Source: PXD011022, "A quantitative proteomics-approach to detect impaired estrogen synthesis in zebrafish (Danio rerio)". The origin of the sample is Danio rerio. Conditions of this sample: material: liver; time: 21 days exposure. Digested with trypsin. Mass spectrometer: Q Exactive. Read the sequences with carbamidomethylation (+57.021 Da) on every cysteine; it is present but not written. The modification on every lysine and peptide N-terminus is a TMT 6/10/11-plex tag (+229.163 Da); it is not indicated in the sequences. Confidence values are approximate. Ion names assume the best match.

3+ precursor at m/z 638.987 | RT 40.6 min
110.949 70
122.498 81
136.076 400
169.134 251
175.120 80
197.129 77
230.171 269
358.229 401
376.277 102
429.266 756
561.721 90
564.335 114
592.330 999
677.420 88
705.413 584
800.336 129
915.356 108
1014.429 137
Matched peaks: imm Y = 136.076 | internal PV-CO = 169.134 | y1 = 175.120 | internal PV = 197.129 | cleaved tag = 230.171 | b1 = 358.229 | b2 = 429.266 | a3 = 564.335 | b3 = 592.330 | a4 = 677.420 | b4 = 705.413 | y6 = 800.336 | y7 = 915.356 | y8 = 1014.429
Putative IDs:
- QAYLPVVDYNTCSR: firm, 99%
Modified residues: only the fixed ones
Chemical formula: C81[13C]4H132N21[15N]O26S
Monoisotopic mass: 1913.9508 Da
Matched intensity: 93%
Precursor neutral mass: 1913.939 Da